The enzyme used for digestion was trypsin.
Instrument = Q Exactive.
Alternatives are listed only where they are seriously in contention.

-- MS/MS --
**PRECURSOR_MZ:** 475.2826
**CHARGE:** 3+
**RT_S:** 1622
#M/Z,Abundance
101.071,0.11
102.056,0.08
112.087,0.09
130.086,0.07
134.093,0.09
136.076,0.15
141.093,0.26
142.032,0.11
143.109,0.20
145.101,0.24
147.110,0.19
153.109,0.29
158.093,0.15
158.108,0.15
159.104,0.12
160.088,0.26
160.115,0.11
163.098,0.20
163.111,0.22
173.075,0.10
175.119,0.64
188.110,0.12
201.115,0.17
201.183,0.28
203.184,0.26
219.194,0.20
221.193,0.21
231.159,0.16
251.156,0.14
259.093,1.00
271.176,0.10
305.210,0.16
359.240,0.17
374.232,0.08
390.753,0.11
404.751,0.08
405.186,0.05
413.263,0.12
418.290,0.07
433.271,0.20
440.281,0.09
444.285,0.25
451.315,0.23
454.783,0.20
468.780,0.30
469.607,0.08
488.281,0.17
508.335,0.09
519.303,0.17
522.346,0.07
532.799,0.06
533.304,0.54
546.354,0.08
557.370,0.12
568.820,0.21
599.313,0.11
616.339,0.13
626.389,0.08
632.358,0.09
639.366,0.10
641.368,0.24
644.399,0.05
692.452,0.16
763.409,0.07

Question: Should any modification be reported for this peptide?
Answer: Affirmative: an iTRAQ 8-plex tag on the N-terminus.

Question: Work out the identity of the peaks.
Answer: y1 = 175.119; y3 = 359.240; y4 = 488.281; y5 = 616.339; y6 = 763.409; b1 2+ = 231.159; b4 2+ = 404.751; b5 2+ = 468.780; b6 2+ = 533.304; b7 2+ = 568.820; y1-NH3 = 158.093; y2-NH3 = 271.176; y5-NH3 = 599.313; b2-NH3 = 557.370; b3-NH3 = 644.399; prec-NH3 3+ = 469.607; imm Q = 101.071; imm E = 102.056; imm R-NH3 = 112.087; whole tag = 305.210

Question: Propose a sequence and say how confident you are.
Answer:
  [iTRAQ8plex]-RLSFQEALR, 0.99